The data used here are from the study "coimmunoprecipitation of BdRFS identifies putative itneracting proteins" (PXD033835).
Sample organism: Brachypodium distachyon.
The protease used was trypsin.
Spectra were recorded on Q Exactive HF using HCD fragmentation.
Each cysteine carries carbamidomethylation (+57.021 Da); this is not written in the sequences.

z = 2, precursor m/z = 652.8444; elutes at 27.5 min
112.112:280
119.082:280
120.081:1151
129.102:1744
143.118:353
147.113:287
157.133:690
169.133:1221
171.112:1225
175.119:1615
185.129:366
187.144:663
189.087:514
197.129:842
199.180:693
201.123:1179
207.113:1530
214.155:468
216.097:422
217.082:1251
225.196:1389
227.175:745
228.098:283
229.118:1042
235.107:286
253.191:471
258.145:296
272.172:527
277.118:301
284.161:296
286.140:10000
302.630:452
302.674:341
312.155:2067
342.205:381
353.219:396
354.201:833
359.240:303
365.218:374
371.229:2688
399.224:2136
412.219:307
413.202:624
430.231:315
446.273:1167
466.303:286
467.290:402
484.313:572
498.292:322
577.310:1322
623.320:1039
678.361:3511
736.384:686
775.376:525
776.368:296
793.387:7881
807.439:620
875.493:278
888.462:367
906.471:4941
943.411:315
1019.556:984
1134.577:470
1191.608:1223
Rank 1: LGDLLDTMSALR, 0.90
Elemental formula: C55H97N15O19S; Calculated mass: 1303.6806 Da; Precursor mass error: -4.9 ppm; Matched intensity: 68%; Bond coverage: 10 of 11; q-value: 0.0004; From protein: ACT domain-containing protein ACR (LOC100823896, A0A2K2CY55); Position in protein: 99-110; Taxon: Brachypodium distachyon; Precursor neutral mass: 1303.674 Da; Order not shown by the fragments: A10-L11
Assignments: 143.118 (a2), 157.133 (int(AL-28)), 171.112 (b2), 175.119 (y1), 185.129 (int(AL)), 189.087 (int(DT-28)), 199.180 (int(LL-28)), 201.123 (int(DL-28)), 217.082 (int(DT)), 227.175 (int(LL)), 229.118 (int(DL)), 258.145 (a3), 286.140 (b3), 342.205 (int(DLL)), 359.240 (y3), 371.229 (a4), 399.224 (b4), 446.273 (y4), 577.310 (y5), 678.361 (y6), 775.376 (y7-18), 776.368 (y7-17), 793.387 (y7), 888.462 (y8-18), 906.471 (y8), 1019.556 (y9), 1134.577 (y10), 1191.608 (y11)